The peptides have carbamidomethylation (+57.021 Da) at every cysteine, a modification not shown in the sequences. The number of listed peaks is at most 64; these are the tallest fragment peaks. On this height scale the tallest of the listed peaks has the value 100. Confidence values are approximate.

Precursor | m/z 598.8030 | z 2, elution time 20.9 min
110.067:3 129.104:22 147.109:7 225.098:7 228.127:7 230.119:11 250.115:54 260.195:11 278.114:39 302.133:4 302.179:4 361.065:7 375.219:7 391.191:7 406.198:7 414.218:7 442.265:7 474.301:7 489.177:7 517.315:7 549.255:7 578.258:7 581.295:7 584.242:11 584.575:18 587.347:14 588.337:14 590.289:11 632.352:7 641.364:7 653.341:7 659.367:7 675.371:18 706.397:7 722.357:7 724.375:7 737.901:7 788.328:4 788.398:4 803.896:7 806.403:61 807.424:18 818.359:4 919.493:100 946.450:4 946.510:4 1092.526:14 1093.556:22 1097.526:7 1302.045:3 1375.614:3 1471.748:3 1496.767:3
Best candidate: NYIMNSVDLK (98%)
Calculated monoisotopic mass: 1195.5907 Da
Intensity explained: 49%
Bond coverage: 6 of 9
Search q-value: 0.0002
Measured neutral mass: 1195.591 Da
Order not fixed by the main ion series: N1-Y2, N5-S6, L9-K10
Assignments:
| m/z | ion |
|---|---|
| 250.115 | a2+ |
| 260.195 | y2+ |
| 278.114 | b2+ |
| 302.133 | int SVD |
| 375.219 | y3+ |
| 391.191 | b3+ |
| 474.301 | y4+ |
| 590.289 | precursor-NH3++ |
| 675.371 | y6+ |
| 788.398 | y7-H2O+ |
| 806.403 | y7+ |
| 919.493 | y8+ |

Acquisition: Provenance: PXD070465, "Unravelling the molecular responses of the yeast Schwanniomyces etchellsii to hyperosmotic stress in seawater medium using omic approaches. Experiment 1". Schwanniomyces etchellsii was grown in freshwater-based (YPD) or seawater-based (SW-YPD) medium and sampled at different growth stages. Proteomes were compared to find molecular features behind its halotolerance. Experimental condition: organism: Schwanniomyces etchellsii; strain: CECT 11406; material: yeast cells. Protein digestion was performed with trypsin. MS instrument: TripleTOF 6600+.